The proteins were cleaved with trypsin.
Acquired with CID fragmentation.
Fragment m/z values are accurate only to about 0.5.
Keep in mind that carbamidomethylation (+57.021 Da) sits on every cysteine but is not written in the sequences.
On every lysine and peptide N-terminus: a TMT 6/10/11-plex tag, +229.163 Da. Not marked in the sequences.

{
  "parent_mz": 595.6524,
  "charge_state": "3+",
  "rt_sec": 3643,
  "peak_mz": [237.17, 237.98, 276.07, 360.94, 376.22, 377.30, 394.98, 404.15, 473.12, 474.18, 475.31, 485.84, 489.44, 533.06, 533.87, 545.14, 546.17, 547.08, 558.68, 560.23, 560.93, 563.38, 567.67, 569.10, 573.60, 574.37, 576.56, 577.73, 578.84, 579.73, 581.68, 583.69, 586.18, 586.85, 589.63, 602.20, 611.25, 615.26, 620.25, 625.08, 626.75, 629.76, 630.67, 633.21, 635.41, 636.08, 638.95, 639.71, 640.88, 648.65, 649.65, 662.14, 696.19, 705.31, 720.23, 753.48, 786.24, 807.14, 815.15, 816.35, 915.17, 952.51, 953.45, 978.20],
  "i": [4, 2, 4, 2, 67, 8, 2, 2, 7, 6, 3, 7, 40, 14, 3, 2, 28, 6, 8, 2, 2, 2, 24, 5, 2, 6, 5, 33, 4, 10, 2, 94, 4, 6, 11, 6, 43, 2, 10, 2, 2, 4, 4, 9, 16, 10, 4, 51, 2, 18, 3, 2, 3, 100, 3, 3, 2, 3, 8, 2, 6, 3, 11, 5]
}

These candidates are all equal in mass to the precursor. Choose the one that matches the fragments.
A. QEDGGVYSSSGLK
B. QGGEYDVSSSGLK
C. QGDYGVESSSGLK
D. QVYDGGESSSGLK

The answer is A. Matched b and y ions per candidate: 14 for A, 9 for B, 10 for C and 11 for D.

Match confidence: very high
Interpreted peaks: 376.22 = y1 | 546.17 = y3 | 633.21 = y4 | 720.23 = y5 | 404.15 = y6++ | 485.84 = y7++ | 602.20 = b3 | 815.15 = b6 | 978.20 = b7 | 533.06 = b8++ | 620.25 = b10++ | 648.65 = b11++ | 705.31 = b12++ | 615.26 = y4-H2O | 567.67 = b9-H2O++ | 611.25 = b10-H2O++ | 639.71 = b11-H2O++ | 489.44 = y2 or b7++ | 589.63 = precursor-H2O+++ | 377.30 = y1 isotope | 547.08 = y3 isotope